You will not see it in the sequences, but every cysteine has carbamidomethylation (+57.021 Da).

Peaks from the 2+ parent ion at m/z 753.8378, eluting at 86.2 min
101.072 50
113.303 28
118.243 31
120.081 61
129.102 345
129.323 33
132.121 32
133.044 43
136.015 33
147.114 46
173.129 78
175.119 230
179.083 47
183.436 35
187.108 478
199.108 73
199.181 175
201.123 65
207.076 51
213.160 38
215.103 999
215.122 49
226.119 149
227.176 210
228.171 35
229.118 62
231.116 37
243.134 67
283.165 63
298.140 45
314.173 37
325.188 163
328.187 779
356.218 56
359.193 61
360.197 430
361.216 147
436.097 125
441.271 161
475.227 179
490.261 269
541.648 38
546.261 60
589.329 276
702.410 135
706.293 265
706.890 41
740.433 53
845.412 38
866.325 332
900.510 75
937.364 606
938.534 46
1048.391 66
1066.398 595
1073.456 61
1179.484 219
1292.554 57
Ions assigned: 101.072 [imm. Q], 133.044 [imm. C(cam)], 175.119 [y1], 187.108 [a2], 199.181 [internal LL-CO], 213.160 [internal VL], 215.103 [b2], 227.176 [internal LL], 243.134 [internal LE], 314.173 [internal LEA], 328.187 [b3], 356.218 [internal LLE], 360.197 [y3], 441.271 [b4], 475.227 [y4], 546.261 [y5], 706.293 [y6], 866.325 [y7], 937.364 [y8], 1048.391 [y9-H2O], 1066.398 [y9], 1179.484 [y10], 1292.554 [y11]
Proposed sequence: DVLLEACCADGQR, confident, 99%
Theoretical neutral mass: 1505.6603 Da; Precursor error: +0.5 ppm; Bond coverage: 10 of 12; Protein match: Fibulin-1 (FBLN1, F6PLV7); Protein positions: 30-42; Protein's organism: Macaca mulatta; Stretches of unproven order: D1-V2, G11-Q12

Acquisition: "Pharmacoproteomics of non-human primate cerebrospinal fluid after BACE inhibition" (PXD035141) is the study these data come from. The sample was obtained from Macaca mulatta. Sample details: material: cerebrospinal fluid. Proteolytic enzyme: trypsin. The peptide ions were fragmented by HCD; the mass spectrometer was Q Exactive.